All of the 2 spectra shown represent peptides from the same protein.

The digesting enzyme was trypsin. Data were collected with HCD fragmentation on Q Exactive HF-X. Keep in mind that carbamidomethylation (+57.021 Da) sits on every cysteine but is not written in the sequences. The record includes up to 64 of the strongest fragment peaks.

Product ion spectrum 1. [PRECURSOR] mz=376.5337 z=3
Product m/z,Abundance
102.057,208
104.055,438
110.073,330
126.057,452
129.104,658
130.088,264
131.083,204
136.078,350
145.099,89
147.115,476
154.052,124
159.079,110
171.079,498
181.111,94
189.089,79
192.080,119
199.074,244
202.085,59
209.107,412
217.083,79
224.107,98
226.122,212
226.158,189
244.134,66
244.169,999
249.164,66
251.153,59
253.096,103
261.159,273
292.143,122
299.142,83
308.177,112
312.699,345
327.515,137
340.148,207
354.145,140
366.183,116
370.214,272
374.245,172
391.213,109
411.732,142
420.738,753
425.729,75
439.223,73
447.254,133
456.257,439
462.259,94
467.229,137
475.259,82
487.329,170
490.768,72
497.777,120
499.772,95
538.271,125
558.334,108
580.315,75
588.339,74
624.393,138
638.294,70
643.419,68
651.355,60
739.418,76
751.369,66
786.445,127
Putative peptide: ESATDHLINK (99%)
Fragment annotation: y4^2 (244.169), y7^2 (420.738), y1-18 (129.104), y1 (147.115), y8^2 (456.257), y5^2 (312.699), immonium H (110.073), y2 (261.159), y6^2 (370.214), y1-17 (130.088), b2-18 (199.074), a1 (102.057), y2^2 (131.083), y3 (374.245), y4 (487.329), y7-18^2 (411.732), int. TDH (354.145), y5 (624.393), int. TDHL (467.229), y8-18^2 (447.254), int. DHL (366.183), int. SA (159.079), int. DH (253.096), y9^2 (499.772), b2 (217.083), a2 (189.089), y6 (739.418), y9-18^2 (490.768), y2-17 (244.134), int. HL (251.153)

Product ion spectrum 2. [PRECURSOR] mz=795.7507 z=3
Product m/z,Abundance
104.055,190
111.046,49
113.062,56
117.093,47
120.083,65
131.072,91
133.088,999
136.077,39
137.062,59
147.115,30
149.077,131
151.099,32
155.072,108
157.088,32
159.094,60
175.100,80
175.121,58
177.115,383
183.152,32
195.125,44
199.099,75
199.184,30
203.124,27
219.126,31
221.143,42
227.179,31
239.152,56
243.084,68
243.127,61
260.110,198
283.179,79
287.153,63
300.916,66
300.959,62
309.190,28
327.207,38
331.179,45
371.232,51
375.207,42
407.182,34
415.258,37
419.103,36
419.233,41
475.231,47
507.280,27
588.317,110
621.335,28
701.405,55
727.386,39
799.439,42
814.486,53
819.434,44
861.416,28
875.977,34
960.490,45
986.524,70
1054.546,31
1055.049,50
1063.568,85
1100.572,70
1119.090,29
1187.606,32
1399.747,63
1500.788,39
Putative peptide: MQFIDIHTWLNGDLLLNADR (99%)
Fragment annotation: b2 (260.110), immonium M (104.055), y5 (588.317), y18^2 (1063.568), y10 (1100.572), b2-17 (243.084), immonium F (120.083), y12 (1399.747), immonium W (159.094), y1 (175.121), y6 (701.405), y7 (814.486), y18-17^2 (1055.049), y4 (475.231), y14^2 (819.434), y13 (1500.788), b3 (407.182), y15^2 (875.977), y19-17^2 (1119.090)

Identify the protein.
asparagine synthase (glutamine-hydrolyzing) (asnB, A0AAW8RFJ6, Carnobacterium divergens).

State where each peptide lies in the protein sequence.
MQFIDIHTWLNGDLLLNADR (469-488), ESATDHLINK (570-579).

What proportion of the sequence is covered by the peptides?
5% coverage, from 30 of 625 residues.